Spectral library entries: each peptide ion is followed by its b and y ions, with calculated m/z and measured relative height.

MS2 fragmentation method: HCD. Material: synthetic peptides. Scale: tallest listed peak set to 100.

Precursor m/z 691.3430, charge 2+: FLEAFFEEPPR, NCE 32
175.119 13 y1
261.160 76 b2
272.172 5 y2
369.224 100 y3
387.693 2 y6^2
390.202 31 b3
461.239 16 b4
498.267 32 y4
608.308 5 b5
627.310 46 y5
774.378 88 y6
884.419 4 b7
921.446 85 y7
992.484 76 y8
1013.461 2 b8
1121.526 95 y9
1207.567 1 b10
1234.610 6 y10

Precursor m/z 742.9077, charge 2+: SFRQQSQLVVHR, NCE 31
175.119 100 y1
235.108 4 b2
312.178 26 y2
391.209 20 b3
411.246 15 y3
488.254 4 b8^2
510.315 7 y4
519.267 4 b4
537.788 3 b9^2
547.807 3 y9^2
623.399 4 y5
625.857 7 y10^2
655.852 6 b11^2
751.457 7 y6
838.489 18 y7
862.417 7 b7
966.548 11 y8
975.501 7 b8
1074.569 16 b9
1094.607 24 y9
1173.637 29 b10
1310.696 44 b11

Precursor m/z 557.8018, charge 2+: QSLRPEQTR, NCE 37
175.119 41 y1
216.098 7 b2
276.167 5 y2
315.664 12 y5^2
393.714 4 y6^2
404.225 18 y3
450.257 15 y7^2
485.283 13 b4
493.773 5 y8^2
533.268 8 y4
630.321 100 y5
711.378 15 b6
839.437 9 b7
940.485 10 b8

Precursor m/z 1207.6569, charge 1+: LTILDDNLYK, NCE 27
215.139 3 b2
310.176 8 y2
328.223 11 b3
423.260 10 y3
441.307 9 b4
537.303 83 y4
556.334 9 b5
652.330 87 y5
671.361 15 b6
785.404 54 b7
880.441 73 y7
898.488 100 b8
993.525 27 y8
1061.551 26 b9
1094.573 7 y9

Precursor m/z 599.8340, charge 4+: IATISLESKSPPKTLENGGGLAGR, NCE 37
175.119 9 y1
185.128 52 b2
232.140 8 y2
286.176 10 b3
303.178 26 y3
416.262 7 y4
456.253 2 y14^3
473.283 14 y5
486.292 1 b5
530.305 21 y6
556.972 1 y17^3
586.823 5 y12^2
587.326 48 y7
599.987 1 y18^3
635.349 21 y13^2
637.681 2 y19^3
661.025 3 b20^3
666.692 10 y20^3
683.875 100 y14^2
698.720 2 b21^3
701.369 57 y8
704.387 4 y21^3
727.392 24 y15^2
738.069 3 y22^3
741.406 2 b23^3
761.748 3 y23^3
791.439 6 y16^2
830.411 38 y9
834.955 18 y17^2
899.476 14 y18^2
943.496 22 y10
956.018 7 y19^2
991.034 6 b20^2
999.534 23 y20^2
1044.543 25 y11
1047.576 2 b21^2
1056.076 2 y21^2
1172.638 5 y12
1269.691 17 y13
1366.744 20 y14
1453.776 8 y15

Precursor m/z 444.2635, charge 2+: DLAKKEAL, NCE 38
132.102 91 y1
203.139 35 y2
229.118 100 b2
294.689 7 y5^2
300.155 11 b3
330.208 39 y6^2
332.182 5 y3
343.198 4 b6^2
378.716 5 b7^2
386.750 21 y7^2
428.250 2 b4
460.277 89 y4
556.345 6 b5
588.372 45 y5
659.409 61 y6
685.388 13 b6
756.425 6 b7

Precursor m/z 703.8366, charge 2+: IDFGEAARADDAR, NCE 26
175.119 2 y1
246.156 51 y2
361.183 5 y3
423.215 2 y8^2
589.781 33 y11^2
704.325 100 b7
1046.490 2 b10
1161.517 15 b11

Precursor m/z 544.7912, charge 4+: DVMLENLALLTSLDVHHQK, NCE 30
147.113 10 y1
215.103 49 b2
275.171 8 y2
324.682 8 y5^2
346.143 28 b3
382.196 3 y6^2
412.230 19 y3
430.910 1 y11^3
438.738 11 y7^2
459.227 14 b4
482.254 33 y8^2
532.778 100 y9^2
549.289 19 y4
573.313 3 y15^3
588.270 12 b5
589.320 85 y10^2
645.862 83 y11^2
648.358 19 y5
681.380 49 y12^2
702.313 25 b6
737.922 11 y13^2
763.385 32 y6
794.944 18 y14^2
815.397 26 b7
859.465 24 y15^2
876.469 18 y7
886.434 12 b8
916.007 7 y16^2
963.501 29 y8
1064.548 35 y9
1177.632 12 y10
1290.716 3 y11